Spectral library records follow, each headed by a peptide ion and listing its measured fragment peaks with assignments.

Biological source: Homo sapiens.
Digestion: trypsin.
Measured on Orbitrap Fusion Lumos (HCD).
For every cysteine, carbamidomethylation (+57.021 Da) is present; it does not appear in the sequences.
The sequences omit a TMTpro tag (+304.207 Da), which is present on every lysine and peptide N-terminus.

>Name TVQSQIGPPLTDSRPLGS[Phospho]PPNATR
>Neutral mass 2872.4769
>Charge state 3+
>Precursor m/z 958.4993
(926.173 100.0),(655.351 50.9) (y_6),(1061.584 39.3),(932.177 31.8),(1112.520 14.9),(926.451 14.6)
(1061.083 14.0) (b_18-H3PO4++),(1225.603 13.5) (y_23-H2O++),(369.224 12.2),(920.169 9.3),(1308.190 8.9),(617.835 8.8) (y_12-H3PO4++)
(961.562 8.4) (b_6),(1018.583 7.1) (b_7),(1362.662 6.8),(848.479 6.8) (b_5),(952.829 6.5) (parent-NH3+++),(908.479 5.9)
(983.477 5.9),(1415.695 5.9),(893.495 5.8),(868.450 5.8),(776.880 5.8),(175.118 5.5) (y_1)
(1029.552 5.3),(1542.848 5.2) (b_12 13C),(406.262 4.9) (b_1),(667.325 4.9) (y_12++ 13C),(633.389 4.8) (b_3),(505.330 4.7) (b_2)
(178.399 4.7),(991.529 4.2) (y_10-H3PO4),(1287.641 4.1),(681.835 4.0),(666.824 4.0) (y_12++),(1186.130 4.0)
(580.319 3.9),(1205.069 3.8),(110.071 3.8),(920.449 3.6),(1541.845 3.6) (b_12),(1084.500 3.6)
(515.280 3.4),(352.197 3.3),(626.840 3.1),(1160.603 3.0),(433.273 2.9),(1234.661 2.8) (y_12-H3PO4)
(1307.691 2.8),(955.457 2.7),(879.969 2.7),(1070.589 2.7),(720.421 2.6) (b_4),(801.440 2.6)
(1136.593 2.5),(1158.594 2.5) (b_19++),(1052.578 2.5),(230.170 2.4),(897.944 2.4),(907.977 2.4) (y_18-H3PO4++)
(504.309 2.4),(603.379 2.4),(1072.565 2.4),(892.995 2.3) (b_14++)
Match confidence: 0.99

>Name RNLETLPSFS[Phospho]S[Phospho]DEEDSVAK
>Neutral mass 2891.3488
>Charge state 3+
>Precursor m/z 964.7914
(899.470 100.0),(1031.615 51.3) (b_6),(522.356 49.7) (y_2),(451.319 30.3) (y_1),(1003.620 25.4) (a_6),(708.456 24.8) (y_4)
(516.311 23.4) (b_6++),(931.841 22.6),(808.422 21.2),(994.977 20.9),(893.467 19.9),(833.398 18.6)
(823.483 17.7) (y_5),(932.129 17.1) (parent-H3PO4+++),(1038.494 13.5),(502.314 13.3),(918.531 13.3) (b_5),(899.137 12.5)
(621.425 12.5) (y_3),(1268.135 12.3),(608.354 12.2) (b_8++),(459.769 12.0) (b_5++),(1334.636 11.8),(178.396 11.1)
(952.525 11.0) (y_6),(872.943 10.8),(1029.488 10.8),(637.384 10.1),(716.398 9.5) (b_10-H3PO4++),(882.386 8.9) (y_13-H3PO4++)
(905.474 8.8),(1665.789 8.8),(1081.567 8.7) (y_7),(817.484 8.6) (b_4),(409.245 8.3) (b_4++),(937.464 7.8)
(1215.699 7.6) (b_8),(750.908 7.6),(681.887 6.2) (b_9++),(1123.545 6.1),(765.449 5.8),(566.346 5.8)
(1362.767 5.7) (b_9),(230.169 5.6),(1079.021 5.6),(987.590 5.6),(1196.593 5.6) (y_8),(564.838 5.5) (b_7++)
(1014.589 5.5) (b_6-NH3),(1088.027 5.4),(1043.967 5.3) (b_15-H3PO4++),(599.348 5.2) (b_8-H2O++),(926.126 5.0),(269.149 4.9)
(1063.558 4.9) (y_7-H2O),(1259.623 4.9),(750.466 4.9),(305.213 4.8) (cleaved tag),(1013.602 4.7) (b_6-H2O),(985.968 4.7)
(1265.615 4.6) (y_9-H3PO4),(887.463 4.4),(958.341 4.2),(672.882 4.2) (b_9-H2O++)
Match confidence: 0.98

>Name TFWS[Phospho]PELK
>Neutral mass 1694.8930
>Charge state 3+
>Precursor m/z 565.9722
(451.319 100.0) (y_1),(734.934 58.2),(374.718 48.6),(538.351 47.0),(553.329 30.7) (b_2),(808.430 28.1) (b_4-H3PO4)
(669.391 27.6),(693.445 24.1) (y_3),(434.750 23.7),(380.718 21.6),(199.107 21.4),(178.397 18.9)
(905.467 18.2),(388.716 16.6),(406.261 15.6) (b_1),(776.424 14.9),(453.237 14.8),(675.435 14.0) (y_3-H2O)
(771.440 13.9),(171.112 12.0),(434.249 11.2),(395.752 11.2) (y_4++),(227.101 10.3),(770.437 9.4)
(181.096 8.8),(517.766 8.6),(781.424 7.6),(305.213 7.3) (cleaved tag),(120.080 7.1) (F immonium),(748.429 7.0)
(679.372 7.0),(443.768 6.6),(868.494 6.2),(296.123 6.2),(1313.743 6.2),(725.930 6.1)
(484.289 5.7),(208.107 5.7),(230.169 5.7),(196.107 5.4),(1307.729 5.3),(734.434 5.0)
(159.091 5.0) (W immonium),(459.236 5.0),(490.293 5.0),(450.317 4.7),(439.247 4.7),(711.411 4.5) (a_3)
(525.335 4.5) (a_2),(739.408 4.4) (b_3),(1311.738 4.2),(780.424 4.1),(425.746 4.0),(1034.525 3.9) (b_6-H3PO4)
(394.716 3.8),(392.747 3.8),(374.217 3.7),(312.137 3.7),(167.081 3.6),(877.472 3.4)
(535.318 3.3) (b_2-H2O),(388.287 3.2),(790.498 3.1) (y_4),(205.099 3.0)
Match confidence: 0.99